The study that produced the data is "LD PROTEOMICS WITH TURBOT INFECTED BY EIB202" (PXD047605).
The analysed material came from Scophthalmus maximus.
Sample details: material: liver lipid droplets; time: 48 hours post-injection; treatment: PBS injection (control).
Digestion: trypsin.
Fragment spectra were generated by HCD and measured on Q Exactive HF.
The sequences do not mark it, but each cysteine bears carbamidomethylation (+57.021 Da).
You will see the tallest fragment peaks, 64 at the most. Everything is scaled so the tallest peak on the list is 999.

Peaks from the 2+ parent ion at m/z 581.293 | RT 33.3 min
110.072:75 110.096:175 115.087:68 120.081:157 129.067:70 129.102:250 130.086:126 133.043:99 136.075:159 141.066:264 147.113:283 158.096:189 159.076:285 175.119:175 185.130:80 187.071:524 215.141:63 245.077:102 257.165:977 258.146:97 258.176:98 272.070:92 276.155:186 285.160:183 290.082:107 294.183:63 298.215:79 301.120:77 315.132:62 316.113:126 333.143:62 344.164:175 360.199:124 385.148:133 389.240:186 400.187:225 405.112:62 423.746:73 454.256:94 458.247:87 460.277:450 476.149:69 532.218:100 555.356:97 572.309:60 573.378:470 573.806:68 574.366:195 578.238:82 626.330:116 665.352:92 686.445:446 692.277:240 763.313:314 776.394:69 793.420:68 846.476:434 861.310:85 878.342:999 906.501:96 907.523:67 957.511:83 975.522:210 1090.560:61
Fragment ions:
* 147.11 = y1 +K
* 276.16 = y2 +E
* 389.24 = y3 +L
* 460.28 = y4 +A
* 686.45 = y6 +IL
* 846.48 = y7 +C
* 423.75 = y7++
* 975.52 = y8 +E
* 187.07 = b2 +AD
* 316.11 = b3 +E
* 476.15 = b4 +C
* 129.10 = y1-H2O
* 130.09 = y1-NH3
* 258.15 = y2-H2O
* 555.36 = y5-H2O
* 957.51 = y8-H2O
* 159.08 = a2
* 298.22 = int ILA
* 458.25 = int CILA
* 133.04 = C(cam) immonium
Best candidate: ADECILALEK (99%)
Mods: only the fixed ones | Elemental formula: C49H84N12O18S | Monoisotopic mass: 1160.5747 Da | Explained intensity: 36% | Neutral mass: 1160.571 Da | Residues the ladder does not order: A1-D2